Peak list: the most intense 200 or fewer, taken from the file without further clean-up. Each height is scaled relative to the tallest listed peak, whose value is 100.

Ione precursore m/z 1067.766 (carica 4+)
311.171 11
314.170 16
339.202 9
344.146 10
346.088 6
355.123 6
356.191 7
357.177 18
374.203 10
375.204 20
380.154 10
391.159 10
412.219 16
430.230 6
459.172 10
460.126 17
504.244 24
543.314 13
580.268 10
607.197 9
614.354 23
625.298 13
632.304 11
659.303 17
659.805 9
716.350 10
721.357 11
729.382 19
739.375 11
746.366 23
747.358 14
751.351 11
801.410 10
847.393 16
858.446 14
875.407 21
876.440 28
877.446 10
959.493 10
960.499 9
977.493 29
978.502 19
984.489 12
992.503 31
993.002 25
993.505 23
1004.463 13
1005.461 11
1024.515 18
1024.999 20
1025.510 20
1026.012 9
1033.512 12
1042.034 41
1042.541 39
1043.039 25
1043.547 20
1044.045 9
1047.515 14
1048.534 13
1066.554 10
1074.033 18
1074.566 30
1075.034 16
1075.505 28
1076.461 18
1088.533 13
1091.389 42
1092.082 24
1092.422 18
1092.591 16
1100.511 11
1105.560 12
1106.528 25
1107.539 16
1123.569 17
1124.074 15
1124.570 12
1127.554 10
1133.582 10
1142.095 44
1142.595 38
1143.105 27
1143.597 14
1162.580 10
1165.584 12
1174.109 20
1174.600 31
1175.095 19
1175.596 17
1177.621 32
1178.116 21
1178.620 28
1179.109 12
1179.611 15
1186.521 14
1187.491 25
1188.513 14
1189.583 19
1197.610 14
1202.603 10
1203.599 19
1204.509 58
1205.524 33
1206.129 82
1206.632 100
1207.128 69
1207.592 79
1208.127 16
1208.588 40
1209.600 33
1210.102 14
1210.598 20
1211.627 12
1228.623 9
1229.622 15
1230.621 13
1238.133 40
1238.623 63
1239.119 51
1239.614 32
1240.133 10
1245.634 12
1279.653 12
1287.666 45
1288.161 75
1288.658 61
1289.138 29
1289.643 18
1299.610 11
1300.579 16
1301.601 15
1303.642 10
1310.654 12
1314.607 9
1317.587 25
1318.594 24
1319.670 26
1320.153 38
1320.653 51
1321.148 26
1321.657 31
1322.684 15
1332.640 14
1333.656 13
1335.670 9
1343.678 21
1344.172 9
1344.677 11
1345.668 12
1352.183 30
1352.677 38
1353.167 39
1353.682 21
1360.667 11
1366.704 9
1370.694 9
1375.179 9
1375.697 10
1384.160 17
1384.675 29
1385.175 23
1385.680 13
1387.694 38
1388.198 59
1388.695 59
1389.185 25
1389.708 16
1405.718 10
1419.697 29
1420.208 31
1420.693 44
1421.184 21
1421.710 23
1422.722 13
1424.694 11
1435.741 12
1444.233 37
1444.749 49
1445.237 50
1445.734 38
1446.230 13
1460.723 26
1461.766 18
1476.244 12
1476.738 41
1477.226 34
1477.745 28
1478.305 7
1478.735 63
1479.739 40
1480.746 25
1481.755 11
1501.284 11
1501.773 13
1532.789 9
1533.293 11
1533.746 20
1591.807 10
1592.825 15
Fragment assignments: 1206.632 = y22-CH4SO^2 iso1, 1206.129 = y22-CH4SO^2, 1207.128 = y22-CH4SO^2 iso2, 1388.695 = y25-CH4SO^2 iso2, 1388.198 = y25-CH4SO^2 iso1, 1204.509 = b10, 1142.095 = y20-CH4SO^2, 1476.738 = y26^2 iso1, 1042.034 = y18-CH4SO^2, 1238.133 = y22^2, 1353.167 = y24-CH4SO^2 iso2, 1042.541 = y18-CH4SO^2 iso1, 1142.595 = y20-CH4SO^2 iso1, 1352.677 = y24-CH4SO^2 iso1, 1387.694 = y25-CH4SO^2, 1444.233 = y26-CH4SO^2, 1420.208 = y25^2 iso1, 992.503 = y17-CH4SO^2, 1352.183 = y24-CH4SO^2, 1419.697 = y25^2, 1075.505 = y9, 1143.105 = y20-CH4SO^2 iso2, 1319.670 = y23^2, 1043.039 = y18-CH4SO^2 iso2, 1317.587 = b11, 993.002 = y17-CH4SO^2 iso1, 1187.491 = b10-NH3, 1389.185 = y25-CH4SO^2 iso3, 504.244 = y4, 1318.594 = b11 iso1, 993.505 = y17-CH4SO^2 iso2, 746.366 = y6, 875.407 = y7, 1174.109 = y20^2, 375.204 = y3, 1043.547 = y18-CH4SO^2 iso3, 1203.599 = y10, 357.177 = b3, 1074.033 = y18^2, 1024.515 = y17^2, 1384.160 = y24^2, 1123.569 = y19^2, 1300.579 = b11-NH3, 314.170 = int(LAE), 1229.622 = y22-NH3^2, 1124.074 = y19^2 iso1, 1332.640 = y11, 1186.521 = b10-H2O, 1143.597 = y20-CH4SO^2 iso3, 1004.463 = y8, 1310.654 = y23-H2O^2, 1476.244 = y26^2, 984.489 = y26^3, 1124.570 = y19^2 iso2, 1165.584 = y20-NH3^2, 632.304 = b5, 1005.461 = y8 iso1, 1299.610 = b11-H2O, 1533.293 = y27^2 iso1, 459.172 = int(DDDL), 391.159 = int(DQF), 801.410 = y13^2, 344.146 = int(DDL), 716.350 = y18^3, 1532.789 = y27^2, 1375.179 = y24-H2O^2, 1314.607 = y11-H2O, 346.088 = int(DDD)
Best hit: LQDQFNDDDLILAEYGATVVGM[Oxidation]EILREKAEEIEEEAR
ID confidence: near certain, 99%
Alternative assignments: -
Formula: C183H291N47O68S | Bond coverage: 21 of 36 | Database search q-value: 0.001 | Protein: Global transcriptional regulator CodY (codY, P39779) | Protein positions: 131-167 | Organism: Bacillus subtilis | Neutral mass: 4267.035 Da | Order not shown by the fragments: L1-D3, Q4-F5, N6-L10, G16-A17, G21-I24, L25-R26, I32-E33, E35-R37

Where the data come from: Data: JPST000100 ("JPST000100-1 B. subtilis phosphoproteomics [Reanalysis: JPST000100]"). Sampled organism(s): Bacillus subtilis. Conditions of this sample: extract: phosphopeptide enrichment. The digest was prepared with trypsin. Data acquired on TripleTOF 5600.